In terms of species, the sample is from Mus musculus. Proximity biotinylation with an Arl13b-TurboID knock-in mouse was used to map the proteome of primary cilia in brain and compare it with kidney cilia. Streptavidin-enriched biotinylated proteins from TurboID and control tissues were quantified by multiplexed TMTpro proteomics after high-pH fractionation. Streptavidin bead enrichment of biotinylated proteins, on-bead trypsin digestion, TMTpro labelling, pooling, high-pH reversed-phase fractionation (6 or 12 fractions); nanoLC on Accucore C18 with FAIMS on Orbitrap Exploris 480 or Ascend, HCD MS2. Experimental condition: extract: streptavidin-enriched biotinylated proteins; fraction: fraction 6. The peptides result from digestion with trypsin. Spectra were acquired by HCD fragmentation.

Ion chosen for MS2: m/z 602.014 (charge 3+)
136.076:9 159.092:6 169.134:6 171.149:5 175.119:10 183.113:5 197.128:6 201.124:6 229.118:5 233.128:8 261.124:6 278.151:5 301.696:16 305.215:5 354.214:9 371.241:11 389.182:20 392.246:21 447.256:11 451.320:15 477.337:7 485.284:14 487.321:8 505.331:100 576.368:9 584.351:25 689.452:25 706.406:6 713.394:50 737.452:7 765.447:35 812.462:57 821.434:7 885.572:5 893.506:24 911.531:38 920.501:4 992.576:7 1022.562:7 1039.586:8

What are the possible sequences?
[TMTpro]-SLPYQVVEVNPVR
How sure: 99%

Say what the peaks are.
136.076 Imm-Y, 169.134 internal PV-CO, 175.119 y1, 197.128 internal PV, 201.124 internal VE-CO, 229.118 internal VE, 233.128 internal PY-CO, 261.124 internal PY, 305.215 whole tag, 354.214 y3-NH3, 371.241 y3, 389.182 internal PYQ, 392.246 b1, 477.337 a2, 485.284 y4, 487.321 b2-H2O, 505.331 b2, 584.351 y5, 713.394 y6, 737.452 a4, 765.447 b4, 812.462 y7, 893.506 b5, 911.531 y8, 992.576 b6, 1022.562 y9-NH3, 1039.586 y9